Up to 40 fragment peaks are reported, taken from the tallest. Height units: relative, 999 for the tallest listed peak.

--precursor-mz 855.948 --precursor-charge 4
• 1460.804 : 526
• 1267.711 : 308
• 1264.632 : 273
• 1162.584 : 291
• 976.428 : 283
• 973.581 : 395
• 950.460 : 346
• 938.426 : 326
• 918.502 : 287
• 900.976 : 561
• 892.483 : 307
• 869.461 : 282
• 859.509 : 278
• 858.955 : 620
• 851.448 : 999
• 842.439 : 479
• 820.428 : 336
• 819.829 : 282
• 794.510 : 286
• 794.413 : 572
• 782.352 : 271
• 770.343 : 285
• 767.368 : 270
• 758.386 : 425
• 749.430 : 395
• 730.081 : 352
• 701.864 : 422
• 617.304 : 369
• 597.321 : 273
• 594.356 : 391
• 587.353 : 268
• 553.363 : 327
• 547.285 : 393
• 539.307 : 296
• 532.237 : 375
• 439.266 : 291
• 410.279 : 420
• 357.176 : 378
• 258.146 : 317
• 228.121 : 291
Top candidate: IISLYAEQNELQFAVPGGLIGVGTTM[Oxidation]DPTLTR - 0.60
Interpreted peaks:
| m/z | ion |
|---|---|
| 851.448 | y17²⁺ |
| 794.413 | y16-NH3²⁺ |
| 900.976 | y18²⁺ |
| 842.439 | y17-H2O²⁺ |
| 357.176 | int(NEL) |
| 950.460 | y8 |
| 258.146 | int(VGT) |
| 892.483 | y18-NH3²⁺ |
| 918.502 | b8 |
| 1264.632 | y12 |
| 587.353 | y5 |

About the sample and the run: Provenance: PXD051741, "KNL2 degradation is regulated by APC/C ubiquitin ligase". This sample is of Arabidopsis thaliana origin. Protease: trypsin. Instrument | maXis.